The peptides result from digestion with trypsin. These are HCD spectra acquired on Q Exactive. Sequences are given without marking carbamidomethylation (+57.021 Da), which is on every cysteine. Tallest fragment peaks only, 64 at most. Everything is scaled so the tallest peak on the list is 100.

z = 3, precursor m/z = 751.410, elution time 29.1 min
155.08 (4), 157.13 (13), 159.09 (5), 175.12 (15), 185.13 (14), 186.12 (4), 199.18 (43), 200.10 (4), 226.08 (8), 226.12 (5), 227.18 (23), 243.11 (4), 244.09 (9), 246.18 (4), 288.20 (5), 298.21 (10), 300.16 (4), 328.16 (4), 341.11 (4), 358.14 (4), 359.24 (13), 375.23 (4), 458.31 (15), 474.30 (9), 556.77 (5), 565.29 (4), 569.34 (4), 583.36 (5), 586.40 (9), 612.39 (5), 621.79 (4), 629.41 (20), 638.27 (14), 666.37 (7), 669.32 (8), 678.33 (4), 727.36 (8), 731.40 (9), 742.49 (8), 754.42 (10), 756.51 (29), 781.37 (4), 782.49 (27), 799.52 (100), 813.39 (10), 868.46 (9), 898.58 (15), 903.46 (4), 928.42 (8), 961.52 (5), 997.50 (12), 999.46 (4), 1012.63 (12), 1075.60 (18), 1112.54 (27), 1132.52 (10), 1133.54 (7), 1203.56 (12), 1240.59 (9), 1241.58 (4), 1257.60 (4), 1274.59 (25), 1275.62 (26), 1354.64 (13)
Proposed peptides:
1. LADLRGQNEDQNVGIK[Carbamyl]VALR	90%
Elemental formula: C94H162N32O32 | Calculated monoisotopic mass: 2251.2033 Da | Share of listed intensity explained: 53% | Bond coverage: 16 of 19 | Measured neutral mass: 2251.208 Da | Order taken from the database: L1-A2, L4-R5, G6-Q7
Marked peaks:
155.08 4 unknown
157.13 13 a_2
159.09 5 unknown
175.12 15 y_1
185.13 14 b_2
186.12 4 unknown
199.18 43 unknown
200.10 4 unknown
226.08 8 internal NE-H2O
226.12 5 unknown
227.18 23 unknown
243.11 4 internal QN
244.09 9 internal NE
246.18 4 unknown
288.20 5 y_2
298.21 10 unknown
300.16 4 b_3
328.16 4 unknown
341.11 4 unknown
358.14 4 internal DQN
359.24 13 y_3
375.23 4 unknown
458.31 15 y_4
474.30 9 unknown
556.77 5 b_10^2
565.29 4 unknown
569.34 4 b_5
583.36 5 unknown
586.40 9 unknown
612.39 5 y_5-NH3
621.79 4 unknown
629.41 20 y_5
638.27 14 unknown
666.37 7 unknown
669.32 8 b_12-NH3^2
678.33 4 unknown
727.36 8 b_13^2
731.40 9 unknown
742.49 8 y_6
754.42 10 b_7
756.51 29 unknown
781.37 4 unknown
782.49 27 y_7-NH3
799.52 100 y_7
813.39 10 unknown
868.46 9 b_8
898.58 15 y_8
903.46 4 unknown
928.42 8 unknown
961.52 5 unknown
997.50 12 b_9
999.46 4 unknown
1012.63 12 y_9
1075.60 18 unknown
1112.54 27 b_10
1132.52 10 unknown
1133.54 7 unknown
1203.56 12 unknown
1240.59 9 b_11
1241.58 4 unknown
1257.60 4 unknown
1274.59 25 unknown
1275.62 26 unknown
1354.64 13 b_12